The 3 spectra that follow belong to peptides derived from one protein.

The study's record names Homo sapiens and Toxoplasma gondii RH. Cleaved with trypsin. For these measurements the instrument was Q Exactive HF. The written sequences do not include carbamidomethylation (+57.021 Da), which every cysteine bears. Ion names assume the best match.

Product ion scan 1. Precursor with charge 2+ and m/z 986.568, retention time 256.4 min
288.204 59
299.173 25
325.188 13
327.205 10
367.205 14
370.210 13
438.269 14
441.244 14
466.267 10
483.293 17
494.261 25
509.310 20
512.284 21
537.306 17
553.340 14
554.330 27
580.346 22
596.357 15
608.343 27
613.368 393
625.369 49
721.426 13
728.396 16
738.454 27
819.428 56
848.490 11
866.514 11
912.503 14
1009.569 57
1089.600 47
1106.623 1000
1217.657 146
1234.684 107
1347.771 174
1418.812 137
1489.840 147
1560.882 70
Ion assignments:
1106.623  y10
613.368  y5
1347.771  y12
1489.840  y14
1217.657  y11-NH3
1418.812  y13
1234.684  y11
1560.882  y15
288.204  y2
1009.569  y9
625.369  b7
1089.600  y10-NH3
554.330  b6
738.454  b8
608.343  b7-NH3
299.173  b3
494.261  internal-PPLAD
483.293  b5
537.306  b6-NH3
728.396  y6
721.426  b8-NH3
370.210  internal-GQLA
866.514  b9
327.205  internal-LAAA
466.267  b5-NH3
Best hit: LGQLAAALQPPLADPLDLR [confident]

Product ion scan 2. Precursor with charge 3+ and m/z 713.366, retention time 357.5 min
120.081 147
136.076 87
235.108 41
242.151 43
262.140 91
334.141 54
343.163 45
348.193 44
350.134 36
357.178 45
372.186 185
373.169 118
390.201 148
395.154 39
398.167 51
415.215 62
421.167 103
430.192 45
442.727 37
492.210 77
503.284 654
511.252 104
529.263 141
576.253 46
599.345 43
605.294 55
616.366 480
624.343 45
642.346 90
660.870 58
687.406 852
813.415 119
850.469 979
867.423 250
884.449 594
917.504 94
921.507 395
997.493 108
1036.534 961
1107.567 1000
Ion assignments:
1107.567  y10
850.469  y7
1036.534  y9
687.406  y6
503.284  y4
884.449  b9
616.366  y5
921.507  y8
867.423  b9-NH3
372.186  y3-H2O
390.201  y3
120.081  imm. F
529.263  b5
813.415  b8
373.169  y3-NH3
511.252  b5-H2O
262.140  y2
642.346  b6
136.076  imm. Y
334.141  internal-FAD
624.343  b6-H2O
430.192  b4
343.163  b3
357.178  internal-LQD
348.193  internal-YAI
242.151  internal-LQ
599.345  y5-NH3
235.108  internal-AY
350.134  internal-DAY
Best hit: LNDSVLGNAFADAYAILQDK [confident]

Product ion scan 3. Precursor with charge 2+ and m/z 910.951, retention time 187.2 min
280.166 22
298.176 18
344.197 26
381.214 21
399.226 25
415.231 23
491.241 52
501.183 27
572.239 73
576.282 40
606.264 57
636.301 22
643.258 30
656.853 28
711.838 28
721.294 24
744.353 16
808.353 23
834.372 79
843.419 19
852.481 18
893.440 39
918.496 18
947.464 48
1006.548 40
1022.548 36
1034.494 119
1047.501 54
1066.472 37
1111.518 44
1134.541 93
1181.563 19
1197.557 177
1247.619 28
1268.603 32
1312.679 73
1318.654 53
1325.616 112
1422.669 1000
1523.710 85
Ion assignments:
1422.669  y13
1197.557  y10
1034.494  y9
1325.616  y12
1523.710  y14
834.372  y7
606.264  y5
491.241  y4
947.464  y8
1268.603  y11
711.838  y13(2+)
399.226  b4
721.294  y6
280.166  b3-H2O
381.214  b4-H2O
298.176  b3
Best hit: SPITPGAYSILDDAMNR [confident]

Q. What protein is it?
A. Uncharacterized protein (BN1205_103255, A0A0F7USK3, Toxoplasma gondii).

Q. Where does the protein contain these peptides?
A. SPITPGAYSILDDAMNR (44-60), LGQLAAALQPPLADPLDLR (86-104), LNDSVLGNAFADAYAILQDK (232-251).

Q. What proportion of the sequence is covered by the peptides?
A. Covered residues: 56/476 (12%).